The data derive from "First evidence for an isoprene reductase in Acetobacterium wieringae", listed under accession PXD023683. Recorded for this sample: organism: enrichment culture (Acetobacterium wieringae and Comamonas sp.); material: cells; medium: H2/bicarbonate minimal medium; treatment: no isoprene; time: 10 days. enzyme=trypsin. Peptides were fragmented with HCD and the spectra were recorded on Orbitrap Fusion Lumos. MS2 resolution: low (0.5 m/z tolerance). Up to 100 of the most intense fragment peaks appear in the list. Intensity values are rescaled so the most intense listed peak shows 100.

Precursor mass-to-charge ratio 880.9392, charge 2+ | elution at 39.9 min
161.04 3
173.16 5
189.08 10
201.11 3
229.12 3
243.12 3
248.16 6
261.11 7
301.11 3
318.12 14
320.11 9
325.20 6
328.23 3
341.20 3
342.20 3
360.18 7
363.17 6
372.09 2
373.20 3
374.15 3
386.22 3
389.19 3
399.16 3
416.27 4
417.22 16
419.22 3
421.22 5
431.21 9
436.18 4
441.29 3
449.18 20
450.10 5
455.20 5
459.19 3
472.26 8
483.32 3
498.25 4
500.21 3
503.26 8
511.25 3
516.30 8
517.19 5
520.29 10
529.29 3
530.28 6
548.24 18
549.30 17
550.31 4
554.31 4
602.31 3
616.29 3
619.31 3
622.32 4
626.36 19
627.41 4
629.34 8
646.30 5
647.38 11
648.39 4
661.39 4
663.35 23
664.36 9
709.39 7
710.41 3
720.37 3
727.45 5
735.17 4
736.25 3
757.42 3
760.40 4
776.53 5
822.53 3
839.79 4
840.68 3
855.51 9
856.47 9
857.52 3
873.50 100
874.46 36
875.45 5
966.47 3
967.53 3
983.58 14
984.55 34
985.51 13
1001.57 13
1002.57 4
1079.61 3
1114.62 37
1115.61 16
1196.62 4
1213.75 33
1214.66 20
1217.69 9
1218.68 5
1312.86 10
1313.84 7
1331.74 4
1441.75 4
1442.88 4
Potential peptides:
* MGMEVVLQPINWDTK [99%]
Formula: C78H125N19O23S2; Calculated monoisotopic mass: 1759.8637 Da; Cleavages seen: 12 of 14; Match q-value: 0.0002; Neutral mass: 1759.864 Da
Annotated peaks:
161.04  a2
189.08  b2
248.16  y2
320.11  b3
363.17  y3
421.22  a4
431.21  b4-H2O
449.18  b4
450.10  b4+i
520.29  a5
530.28  b5-H2O
548.24  b5
549.30  y4
550.31  y4+i
619.31  a6
629.34  b6-H2O
646.30  y5-NH3
647.38  b6
648.39  b6+i
663.35  y5
664.36  y5+i
760.40  b7
776.53  y6
855.51  y7-H2O
856.47  y7-NH3
857.52  y7-NH3+i
873.50  y7
874.46  y7+i
983.58  y8-H2O
984.55  y8-NH3
1001.57  y8
1002.57  y8+i
1114.62  y9
1115.61  y9+i
1196.62  y10-NH3
1213.75  y10
1214.66  y10+i
1312.86  y11
1313.84  y11+i
1441.75  y12
1442.88  y12+i